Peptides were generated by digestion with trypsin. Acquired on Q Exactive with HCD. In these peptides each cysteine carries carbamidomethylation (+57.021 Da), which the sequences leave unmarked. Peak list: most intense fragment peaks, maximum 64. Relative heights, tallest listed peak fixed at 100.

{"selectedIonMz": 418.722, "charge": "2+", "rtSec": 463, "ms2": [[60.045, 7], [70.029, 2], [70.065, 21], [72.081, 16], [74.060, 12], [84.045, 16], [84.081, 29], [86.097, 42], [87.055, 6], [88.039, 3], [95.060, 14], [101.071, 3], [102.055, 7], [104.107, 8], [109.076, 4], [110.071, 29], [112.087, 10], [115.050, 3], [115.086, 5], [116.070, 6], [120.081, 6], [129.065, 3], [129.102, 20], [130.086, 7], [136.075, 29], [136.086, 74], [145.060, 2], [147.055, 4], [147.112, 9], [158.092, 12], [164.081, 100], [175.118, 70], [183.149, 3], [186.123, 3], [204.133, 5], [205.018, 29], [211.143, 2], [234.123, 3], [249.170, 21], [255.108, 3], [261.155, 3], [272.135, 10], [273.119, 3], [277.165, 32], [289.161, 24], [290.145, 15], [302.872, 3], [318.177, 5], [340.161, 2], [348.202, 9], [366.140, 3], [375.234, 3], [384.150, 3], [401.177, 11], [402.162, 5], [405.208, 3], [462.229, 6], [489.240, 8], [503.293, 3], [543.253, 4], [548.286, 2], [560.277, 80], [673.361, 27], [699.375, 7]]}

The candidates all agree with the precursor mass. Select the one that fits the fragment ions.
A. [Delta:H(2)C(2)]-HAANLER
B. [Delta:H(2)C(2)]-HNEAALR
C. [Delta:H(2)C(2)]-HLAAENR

Choice C, [Delta:H(2)C(2)]-HLAAENR.

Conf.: probable
Explained peaks:
m/z 164.08: b1
m/z 560.28: y5
m/z 136.09: a1
m/z 175.12: y1
m/z 86.10: imm(L/I)
m/z 277.17: b2
m/z 110.07: imm(H)
m/z 673.36: y6
m/z 289.16: y2
m/z 249.17: a2
m/z 84.05: imm(E-H2O)
m/z 158.09: y1-NH3
m/z 401.18: y3-NH3
m/z 272.14: y2-NH3
m/z 112.09: imm(R-NH3)
m/z 348.20: b3
m/z 489.24: y4
m/z 102.06: imm(E)
m/z 87.06: imm(N)
m/z 543.25: y5-NH3
m/z 548.29: b5